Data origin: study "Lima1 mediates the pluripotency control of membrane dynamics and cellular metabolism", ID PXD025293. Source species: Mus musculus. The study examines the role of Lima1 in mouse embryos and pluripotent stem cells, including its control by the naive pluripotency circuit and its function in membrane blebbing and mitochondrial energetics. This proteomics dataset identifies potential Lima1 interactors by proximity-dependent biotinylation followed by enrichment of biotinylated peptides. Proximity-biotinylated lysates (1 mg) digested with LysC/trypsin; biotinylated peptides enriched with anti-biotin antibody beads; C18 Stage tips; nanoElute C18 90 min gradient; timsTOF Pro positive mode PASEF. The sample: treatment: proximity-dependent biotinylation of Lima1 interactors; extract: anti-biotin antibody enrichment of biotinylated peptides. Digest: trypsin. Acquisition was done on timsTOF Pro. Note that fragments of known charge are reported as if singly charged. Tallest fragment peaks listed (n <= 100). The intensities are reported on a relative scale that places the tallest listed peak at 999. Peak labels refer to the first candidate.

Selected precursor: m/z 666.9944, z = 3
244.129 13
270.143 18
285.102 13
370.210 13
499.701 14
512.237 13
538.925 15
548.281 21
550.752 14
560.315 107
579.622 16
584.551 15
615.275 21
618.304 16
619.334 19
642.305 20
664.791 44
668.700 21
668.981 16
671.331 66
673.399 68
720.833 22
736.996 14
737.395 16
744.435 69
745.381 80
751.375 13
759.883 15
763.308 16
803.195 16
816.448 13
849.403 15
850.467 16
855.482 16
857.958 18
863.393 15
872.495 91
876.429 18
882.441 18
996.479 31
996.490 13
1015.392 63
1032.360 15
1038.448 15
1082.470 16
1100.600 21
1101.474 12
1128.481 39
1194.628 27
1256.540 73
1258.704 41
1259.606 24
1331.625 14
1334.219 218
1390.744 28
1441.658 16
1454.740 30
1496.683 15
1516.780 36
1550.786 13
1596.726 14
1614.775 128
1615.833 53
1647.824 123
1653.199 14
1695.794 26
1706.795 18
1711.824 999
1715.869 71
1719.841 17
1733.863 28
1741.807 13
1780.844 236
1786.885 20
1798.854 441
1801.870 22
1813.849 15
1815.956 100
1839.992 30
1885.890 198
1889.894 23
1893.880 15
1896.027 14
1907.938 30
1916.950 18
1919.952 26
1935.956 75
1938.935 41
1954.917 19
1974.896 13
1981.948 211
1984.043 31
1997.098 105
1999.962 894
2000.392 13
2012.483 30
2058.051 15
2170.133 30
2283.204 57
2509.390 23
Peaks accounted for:
ion	m/z
b3-H2O	270.143
y10^2+	548.281
y12^2+	671.331
b13^2+	720.833
y7	745.381
y8	882.441
y9	996.490
y11	1194.628
y13-CH4SO	1390.744
y13	1454.740
b15-H2O	1596.726
y14	1614.775
y15-CH4SO	1647.824
y15	1711.824
y16-H2O	1780.844
y16	1798.854
y17	1885.890
Candidate: LSSPC(+57.02)IM(+15.99)VVNHDASSIPR
Confidence: 0.99
Modifications: carbamidomethylation on C5 and oxidation on M7 | Theoretical neutral mass: 1997.9663 Da | Precursor mass error: -2.5 ppm | Explained intensity: 41% | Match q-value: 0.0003 | Organism: Mus musculus | Measured neutral mass: 1997.961 Da | Residues whose order the peaks leave open: D12-A13, S14-R18